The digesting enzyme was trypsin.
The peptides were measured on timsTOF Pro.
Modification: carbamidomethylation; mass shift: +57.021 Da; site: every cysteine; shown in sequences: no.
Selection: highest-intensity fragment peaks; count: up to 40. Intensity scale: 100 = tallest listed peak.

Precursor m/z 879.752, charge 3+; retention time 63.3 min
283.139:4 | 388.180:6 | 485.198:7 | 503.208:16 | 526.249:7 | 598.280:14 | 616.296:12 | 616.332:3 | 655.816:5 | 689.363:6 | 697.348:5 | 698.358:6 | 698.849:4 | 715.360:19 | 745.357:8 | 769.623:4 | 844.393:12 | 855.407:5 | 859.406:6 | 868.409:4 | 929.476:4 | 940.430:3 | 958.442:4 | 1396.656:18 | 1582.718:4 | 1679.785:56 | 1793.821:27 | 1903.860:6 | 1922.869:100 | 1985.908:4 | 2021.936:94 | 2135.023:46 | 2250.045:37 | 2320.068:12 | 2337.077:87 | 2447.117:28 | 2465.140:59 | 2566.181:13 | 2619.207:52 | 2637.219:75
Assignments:
mz,ion
745.357,y7+
929.476,y9+ +AI
1396.656,y14+
1582.718,y15+ +W
1679.785,y16+ +P
1793.821,y17+ +N
1922.869,y18+ +E
2021.936,y19+ +V
2135.023,y20+ +L
2250.045,y21+ +D
2337.077,y22+ +S
2465.140,y23+ +Q
2566.181,y24+ +T
388.180,b4+
503.208,b5+ +D
616.296,b6+ +L
715.360,b7+ +V
844.393,b8+ +E
958.442,b9+ +N
2320.068,y22-NH3+
2447.117,y23-H2O+
283.139,b3-H2O+
485.198,b5-H2O+
598.280,b6-H2O+
697.348,b7-H2O+
940.430,b9-H2O+
2637.219,precursor+
Putative peptide: ATQSDLVENPWSADGHAINAVDGNR
Match confidence: very high
Molecular formula: C110H169N35O41; Monoisotopic mass: 2636.2215 Da; Explained intensity: 87%; Backbone bonds with an ion: 13 of 24; Order not fixed by the main ion series: S12-H16, A17-I18, N19-R25